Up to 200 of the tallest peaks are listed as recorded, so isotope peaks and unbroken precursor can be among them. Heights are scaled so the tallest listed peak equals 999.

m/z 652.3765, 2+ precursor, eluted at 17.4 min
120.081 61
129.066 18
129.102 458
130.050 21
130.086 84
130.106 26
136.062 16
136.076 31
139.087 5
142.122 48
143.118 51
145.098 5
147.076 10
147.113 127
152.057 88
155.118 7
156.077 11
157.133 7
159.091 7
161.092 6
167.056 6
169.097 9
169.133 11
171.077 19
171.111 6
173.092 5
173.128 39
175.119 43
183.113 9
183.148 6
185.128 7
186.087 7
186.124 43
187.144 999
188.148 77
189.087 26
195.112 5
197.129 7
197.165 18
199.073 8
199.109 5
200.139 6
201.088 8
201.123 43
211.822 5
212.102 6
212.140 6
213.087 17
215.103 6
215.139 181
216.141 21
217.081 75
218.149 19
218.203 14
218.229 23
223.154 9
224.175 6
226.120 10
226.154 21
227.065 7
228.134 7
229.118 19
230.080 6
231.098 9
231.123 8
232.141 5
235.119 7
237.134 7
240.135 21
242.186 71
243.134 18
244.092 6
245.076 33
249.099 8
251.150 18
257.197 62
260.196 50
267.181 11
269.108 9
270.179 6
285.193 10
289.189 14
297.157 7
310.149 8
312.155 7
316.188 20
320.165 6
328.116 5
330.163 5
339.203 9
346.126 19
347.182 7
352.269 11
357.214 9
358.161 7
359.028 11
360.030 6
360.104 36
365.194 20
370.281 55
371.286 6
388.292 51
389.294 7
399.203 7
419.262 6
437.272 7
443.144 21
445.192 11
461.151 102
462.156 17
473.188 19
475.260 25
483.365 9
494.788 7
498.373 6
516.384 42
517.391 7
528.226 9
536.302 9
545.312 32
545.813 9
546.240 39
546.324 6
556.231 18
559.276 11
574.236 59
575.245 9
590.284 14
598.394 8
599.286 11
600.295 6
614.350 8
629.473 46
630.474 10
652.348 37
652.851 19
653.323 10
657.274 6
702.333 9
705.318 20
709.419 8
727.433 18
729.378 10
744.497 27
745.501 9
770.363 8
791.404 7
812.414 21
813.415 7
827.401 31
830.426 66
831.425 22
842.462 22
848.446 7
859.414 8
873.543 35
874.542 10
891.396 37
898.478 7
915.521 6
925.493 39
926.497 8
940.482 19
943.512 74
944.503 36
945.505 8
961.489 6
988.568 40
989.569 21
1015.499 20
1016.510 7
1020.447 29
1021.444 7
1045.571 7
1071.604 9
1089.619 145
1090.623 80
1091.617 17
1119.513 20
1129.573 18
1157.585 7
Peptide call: TITDEDLKKIK
Chance of being right: 0.99
Other possibilities: nothing close
Elemental formula: C57H102N14O20; Precursor error: -0.8 ppm; Explained intensity: 62%; Backbone bonds with an ion: 9 of 10; Precursor neutral mass: 1302.738 Da; Order not fixed by the main ion series: T1-I2
Peak annotations: 129.10 [y1-H2O+], 130.09 [y1-NH3+], 130.11 [y1-H2O+ iso1], 147.11 [y1+], 187.14 [a2+], 188.15 [a2+ iso1], 189.09 [TD-CO internal], 197.13 [b2-H2O+], 199.07 [TD-H2O internal], 201.12 [DL-CO internal], 215.14 [b2+], 216.14 [b2+ iso1], 217.08 [TD internal], 227.07 [DE-H2O internal], 229.12 [DL internal], 242.19 [y2-H2O+], 245.08 [DE internal], 257.20 [KK internal], 260.20 [y2+], 316.19 [b3+], 328.12 [TDE-H2O internal], 346.13 [TDE internal], 357.21 [DLK internal], 358.16 [EDL internal], 360.10 [DED internal], 370.28 [y3-H2O+], 371.29 [y3-H2O+ iso1], 388.29 [y3+], 389.29 [y3+ iso1], 437.27 [y7++], 461.15 [TDED internal], 462.16 [TDED internal iso1], 473.19 [DEDL internal], 483.37 [LKKI internal], 494.79 [y8++], 498.37 [y4-H2O+], 516.38 [y4+], 517.39 [y4+ iso1], 536.30 [y9-H2O++], 545.31 [y9++], 545.81 [y9++ iso1], 629.47 [y5+], 630.47 [y5+ iso1], 657.27 [b6-H2O+], 744.50 [y6+], 745.50 [y6+ iso1], 770.36 [b7-H2O+], 873.54 [y7+], 874.54 [y7+ iso1], 988.57 [y8+], 989.57 [y8+ iso1], 1071.60 [y9-H2O+], 1089.62 [y9+], 1090.62 [y9+ iso1], 1091.62 [y9+ iso2]

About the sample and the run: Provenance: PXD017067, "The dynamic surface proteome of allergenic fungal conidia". Experimental condition: organism: Alternaria alternata; material: resting conidia. The proteins were cleaved with trypsin. Mass spectrometer: Q Exactive.